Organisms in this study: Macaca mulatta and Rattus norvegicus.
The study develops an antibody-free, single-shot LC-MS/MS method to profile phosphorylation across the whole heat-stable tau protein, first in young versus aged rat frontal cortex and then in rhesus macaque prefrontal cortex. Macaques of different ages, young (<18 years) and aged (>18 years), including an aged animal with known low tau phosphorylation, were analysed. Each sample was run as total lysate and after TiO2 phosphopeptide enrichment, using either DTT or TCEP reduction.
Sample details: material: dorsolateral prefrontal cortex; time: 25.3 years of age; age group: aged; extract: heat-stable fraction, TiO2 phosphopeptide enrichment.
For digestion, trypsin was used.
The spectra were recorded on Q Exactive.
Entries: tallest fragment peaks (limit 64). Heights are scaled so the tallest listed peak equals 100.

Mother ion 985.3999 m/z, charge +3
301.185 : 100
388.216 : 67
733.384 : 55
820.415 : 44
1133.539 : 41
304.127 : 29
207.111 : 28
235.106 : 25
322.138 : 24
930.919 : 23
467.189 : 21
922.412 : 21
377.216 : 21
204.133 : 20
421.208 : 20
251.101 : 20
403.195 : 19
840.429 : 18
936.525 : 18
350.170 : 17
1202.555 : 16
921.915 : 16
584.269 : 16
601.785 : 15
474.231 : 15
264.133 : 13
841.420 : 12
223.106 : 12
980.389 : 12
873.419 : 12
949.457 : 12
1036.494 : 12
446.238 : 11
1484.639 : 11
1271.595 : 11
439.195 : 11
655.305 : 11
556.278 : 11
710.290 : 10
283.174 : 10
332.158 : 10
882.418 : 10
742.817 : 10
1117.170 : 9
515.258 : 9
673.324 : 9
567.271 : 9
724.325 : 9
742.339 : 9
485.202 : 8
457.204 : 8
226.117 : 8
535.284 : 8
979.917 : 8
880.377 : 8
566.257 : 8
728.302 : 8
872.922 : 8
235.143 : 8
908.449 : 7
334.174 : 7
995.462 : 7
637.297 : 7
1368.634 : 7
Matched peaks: 204.133 y2 | 301.185 y3 | 388.216 y4 | 535.284 y5 | 733.384 y7 | 820.415 y8 | 949.457 y9 | 1036.494 y10 | 1133.539 y11 | 567.271 y11^2+ | 742.817 y14^2+ | 979.917 y18^2+ | 235.106 b2 | 322.138 b3 | 485.202 b4 | 584.269 b5 | 655.305 b6 | 742.339 b7 | 283.174 y3-18 | 1202.555 y12-98 | 601.785 y12-98^2+ | 930.919 y18-98^2+ | 304.127 b3-18 | 467.189 b4-18 | 566.257 b5-18 | 637.297 b6-18 | 724.325 b7-18 | 207.111 a2 | 457.204 a4 | 556.278 a5 | 223.106 internal-YS-28 | 251.101 internal-YS | 332.158 internal-FSP | 334.174 internal-YVA | 350.170 internal-SYV | 421.208 internal-SYVA
Candidate sequences:
1) AYSYVASS[Phospho]SPPLS[Phospho]PSS[Phospho]PSESPTFSPGK (prob. 90%)
2) AYSYVASSS[Phospho]PPLS[Phospho]PS[Phospho]SPSESPTFSPGK (prob. 5%)
Mods: phosphorylation on S8, phosphorylation on S13 and phosphorylation on S16 | Molecular formula: C121H183N28O52P3 | Calculated monoisotopic mass: 2953.1749 Da | Matched intensity: 69% | Bonds covered: 17 of 26 | Order not fixed by the main ion series: A1-Y2, S8-S9, P10-S13, P14-S16, P21-T22, G26-K27